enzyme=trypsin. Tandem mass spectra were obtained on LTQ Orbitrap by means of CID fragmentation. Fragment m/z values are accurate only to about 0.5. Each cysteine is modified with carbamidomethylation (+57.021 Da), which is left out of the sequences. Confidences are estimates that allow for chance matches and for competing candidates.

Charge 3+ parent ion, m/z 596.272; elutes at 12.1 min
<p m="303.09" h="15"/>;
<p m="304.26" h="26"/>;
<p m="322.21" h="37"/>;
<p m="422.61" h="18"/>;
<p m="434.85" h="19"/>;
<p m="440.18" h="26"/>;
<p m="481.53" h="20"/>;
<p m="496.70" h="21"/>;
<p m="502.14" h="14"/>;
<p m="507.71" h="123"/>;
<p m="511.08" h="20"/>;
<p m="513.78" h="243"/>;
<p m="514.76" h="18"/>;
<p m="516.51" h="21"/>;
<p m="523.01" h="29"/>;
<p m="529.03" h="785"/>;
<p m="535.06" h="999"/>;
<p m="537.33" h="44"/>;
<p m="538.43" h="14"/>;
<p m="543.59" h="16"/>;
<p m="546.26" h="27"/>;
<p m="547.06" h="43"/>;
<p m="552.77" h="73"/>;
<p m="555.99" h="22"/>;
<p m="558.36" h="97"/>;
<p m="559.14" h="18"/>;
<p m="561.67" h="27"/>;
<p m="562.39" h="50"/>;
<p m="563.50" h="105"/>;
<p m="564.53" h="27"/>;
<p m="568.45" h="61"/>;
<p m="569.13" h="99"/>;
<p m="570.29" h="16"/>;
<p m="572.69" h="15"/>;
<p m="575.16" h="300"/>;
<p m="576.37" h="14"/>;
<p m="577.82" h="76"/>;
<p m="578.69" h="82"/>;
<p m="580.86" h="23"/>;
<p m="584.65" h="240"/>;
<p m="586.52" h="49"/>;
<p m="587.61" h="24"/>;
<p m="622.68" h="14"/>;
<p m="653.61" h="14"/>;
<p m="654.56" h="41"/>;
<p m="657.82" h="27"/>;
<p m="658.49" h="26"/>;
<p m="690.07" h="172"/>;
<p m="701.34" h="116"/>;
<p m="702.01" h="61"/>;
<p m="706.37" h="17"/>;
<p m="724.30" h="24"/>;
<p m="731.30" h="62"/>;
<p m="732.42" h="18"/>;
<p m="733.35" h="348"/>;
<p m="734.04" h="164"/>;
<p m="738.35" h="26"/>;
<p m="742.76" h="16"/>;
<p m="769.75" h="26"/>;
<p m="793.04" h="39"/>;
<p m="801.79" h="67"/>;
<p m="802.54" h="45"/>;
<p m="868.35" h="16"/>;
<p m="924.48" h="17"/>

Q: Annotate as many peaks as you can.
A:
304.26 → b3-H2O+
322.21 → b3+
440.18 → y3+
507.71 → y7-NH3++ or y7-H2O++
529.03 → b9++
535.06 → y12+++
568.45 → y4+
690.07 → y10++
731.30 → y5+
732.42 → y5+ isotope
733.35 → y11++
738.35 → b7-H2O+

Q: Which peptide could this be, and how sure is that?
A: LAHSAEM(+15.99)YHYQHQR [0.99]

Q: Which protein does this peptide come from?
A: Neural proliferation differentiation and control protein 1 (Npdc1, Q64322), residues 249 to 262.

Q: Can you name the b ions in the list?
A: b3 and b9.